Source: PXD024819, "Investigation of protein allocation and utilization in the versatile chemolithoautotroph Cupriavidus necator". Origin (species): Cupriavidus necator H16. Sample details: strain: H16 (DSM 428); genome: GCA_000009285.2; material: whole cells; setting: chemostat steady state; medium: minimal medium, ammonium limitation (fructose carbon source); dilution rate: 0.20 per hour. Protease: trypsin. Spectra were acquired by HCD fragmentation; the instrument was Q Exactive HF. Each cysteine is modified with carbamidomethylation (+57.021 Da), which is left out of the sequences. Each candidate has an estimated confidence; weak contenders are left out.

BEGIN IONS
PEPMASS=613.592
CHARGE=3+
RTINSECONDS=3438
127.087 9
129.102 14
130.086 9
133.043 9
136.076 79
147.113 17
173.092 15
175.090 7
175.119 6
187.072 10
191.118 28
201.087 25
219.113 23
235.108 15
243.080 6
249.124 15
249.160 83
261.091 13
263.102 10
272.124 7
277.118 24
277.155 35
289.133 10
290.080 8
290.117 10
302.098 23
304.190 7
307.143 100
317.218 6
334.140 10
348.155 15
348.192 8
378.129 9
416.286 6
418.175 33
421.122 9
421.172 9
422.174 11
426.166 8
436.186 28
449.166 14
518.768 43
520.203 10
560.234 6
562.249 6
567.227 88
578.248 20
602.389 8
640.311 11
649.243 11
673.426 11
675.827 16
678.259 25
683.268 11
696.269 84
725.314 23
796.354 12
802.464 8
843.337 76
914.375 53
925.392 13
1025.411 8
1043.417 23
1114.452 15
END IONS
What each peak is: 147.113 y1, 307.143 y2, 436.186 y3, 567.227 y4, 696.269 y5, 843.337 y6, 422.174 y6 2+, 914.375 y7, 1043.417 y8, 1114.452 y9, 277.155 b2, 348.192 b3, 578.248 b5, 725.314 b6, 796.354 b7, 925.392 b8, 129.102 y1-H2O, 130.086 y1-NH3, 289.133 y2-H2O, 290.117 y2-NH3, 418.175 y3-H2O, 678.259 y5-H2O, 1025.411 y8-H2O, 560.234 b5-H2O, 249.160 a2, 173.092 internal AE-CO, 187.072 internal AD, 191.118 internal FA-CO, 201.087 internal AE, 219.113 internal FA, 235.108 internal DF-CO, 243.080 internal EM-H2O, 249.124 internal FE-CO, 261.091 internal EM, 263.102 internal DF, 272.124 internal AEA, 277.118 internal FE, 290.080 internal EC, 302.098 internal ADD, 334.140 internal DFA, 348.155 internal FAE, 378.129 internal DDF, 421.122 internal MEC, 449.166 internal ADDF, 133.043 C(cam) immonium, 136.076 Y immonium
Possible sequences:
1. YIADDFAEAFEMECK, 99%
PTMs: only the fixed ones
Molecular formula: C81H115N17O28S2
Monoisotopic mass: 1837.7539 Da
Matched intensity: 86%
Backbone bonds with an ion: 12 of 14
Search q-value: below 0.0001
Source protein: Phosphoenolpyruvate synthase (ppsA, Q0KA33)
Location: 616-630
Organism: Cupriavidus necator